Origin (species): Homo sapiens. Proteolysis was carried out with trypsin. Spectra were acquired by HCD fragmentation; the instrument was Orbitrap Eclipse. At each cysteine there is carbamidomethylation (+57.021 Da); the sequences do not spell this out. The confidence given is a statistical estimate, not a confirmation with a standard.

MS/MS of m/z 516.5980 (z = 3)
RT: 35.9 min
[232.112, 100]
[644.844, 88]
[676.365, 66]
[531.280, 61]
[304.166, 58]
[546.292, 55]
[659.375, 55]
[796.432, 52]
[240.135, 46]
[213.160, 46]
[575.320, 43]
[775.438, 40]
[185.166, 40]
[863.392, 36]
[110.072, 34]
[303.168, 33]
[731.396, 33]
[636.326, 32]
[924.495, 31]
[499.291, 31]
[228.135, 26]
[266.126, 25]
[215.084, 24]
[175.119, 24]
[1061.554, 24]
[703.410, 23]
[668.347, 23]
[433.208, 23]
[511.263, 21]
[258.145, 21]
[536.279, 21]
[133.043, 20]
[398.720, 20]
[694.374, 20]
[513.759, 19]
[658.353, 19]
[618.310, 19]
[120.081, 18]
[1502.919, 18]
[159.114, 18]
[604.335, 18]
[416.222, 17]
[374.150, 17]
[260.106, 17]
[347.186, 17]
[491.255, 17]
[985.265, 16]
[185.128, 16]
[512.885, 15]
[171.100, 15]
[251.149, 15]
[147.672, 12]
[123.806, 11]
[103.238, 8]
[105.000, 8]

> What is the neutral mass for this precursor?
A neutral mass of 1546.772 Da follows from (m/z − 1.00728) × 3.

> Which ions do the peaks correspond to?
- 110.07: immonium H
- 133.04: a1
- 175.12: y1
- 228.14: int NI
- 232.11: a2
- 251.15: int IH
- 260.11: b2
- 266.13: int HQ
- 304.17: y2
- 374.15: b3
- 398.72: y6²⁺
- 433.21: y3
- 531.28: y8²⁺
- 546.29: y4
- 636.33: y10-NH3²⁺
- 644.84: y10²⁺
- 659.38: y5
- 694.37: y11²⁺
- 796.43: y6
- 924.50: y7
- 1061.55: y8

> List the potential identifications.
1. CVNIHQHLLEER (prob. 0.99)